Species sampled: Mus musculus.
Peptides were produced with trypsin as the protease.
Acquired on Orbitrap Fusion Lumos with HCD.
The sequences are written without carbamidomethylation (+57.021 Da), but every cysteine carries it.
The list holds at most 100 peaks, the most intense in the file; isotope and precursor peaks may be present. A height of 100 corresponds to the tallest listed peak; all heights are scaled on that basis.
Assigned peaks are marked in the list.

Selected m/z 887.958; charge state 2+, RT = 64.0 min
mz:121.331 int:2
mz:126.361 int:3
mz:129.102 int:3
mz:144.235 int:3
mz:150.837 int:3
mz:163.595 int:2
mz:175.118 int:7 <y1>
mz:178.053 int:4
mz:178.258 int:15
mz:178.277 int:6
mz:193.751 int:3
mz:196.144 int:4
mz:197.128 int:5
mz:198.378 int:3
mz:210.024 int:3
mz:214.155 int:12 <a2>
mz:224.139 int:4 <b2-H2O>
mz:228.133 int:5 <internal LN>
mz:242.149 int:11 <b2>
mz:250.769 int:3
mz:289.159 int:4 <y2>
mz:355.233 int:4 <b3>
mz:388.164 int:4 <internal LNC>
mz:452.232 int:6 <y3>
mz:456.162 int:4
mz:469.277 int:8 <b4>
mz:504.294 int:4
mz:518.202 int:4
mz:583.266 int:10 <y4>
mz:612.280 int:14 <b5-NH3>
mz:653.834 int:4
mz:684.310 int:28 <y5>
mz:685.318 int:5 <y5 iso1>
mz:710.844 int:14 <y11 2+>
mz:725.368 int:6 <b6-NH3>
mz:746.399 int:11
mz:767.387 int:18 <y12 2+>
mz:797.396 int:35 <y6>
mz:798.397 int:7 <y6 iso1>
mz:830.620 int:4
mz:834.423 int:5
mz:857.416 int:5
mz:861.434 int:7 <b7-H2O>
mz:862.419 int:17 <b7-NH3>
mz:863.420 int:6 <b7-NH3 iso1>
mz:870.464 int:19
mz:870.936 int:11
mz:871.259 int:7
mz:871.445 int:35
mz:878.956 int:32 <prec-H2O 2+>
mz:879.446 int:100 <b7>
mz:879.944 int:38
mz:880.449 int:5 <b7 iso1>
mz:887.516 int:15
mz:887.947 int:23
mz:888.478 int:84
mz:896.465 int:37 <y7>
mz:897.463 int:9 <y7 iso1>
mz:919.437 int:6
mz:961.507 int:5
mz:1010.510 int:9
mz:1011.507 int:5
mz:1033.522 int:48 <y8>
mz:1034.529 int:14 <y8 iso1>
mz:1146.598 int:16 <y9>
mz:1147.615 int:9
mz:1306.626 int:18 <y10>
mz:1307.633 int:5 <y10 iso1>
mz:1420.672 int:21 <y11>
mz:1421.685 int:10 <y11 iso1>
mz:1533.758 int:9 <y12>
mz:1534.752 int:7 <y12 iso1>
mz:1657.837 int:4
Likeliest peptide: QLLNCLHVITMYNR
Confidence: 99%
Elemental formula: C77H127N23O21S2
Explained intensity: 60%
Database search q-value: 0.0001
Protein: Glycogen phosphorylase, liver form (Pygl, Q9ET01)
Location: 577-590
Observed mass: 1773.901 Da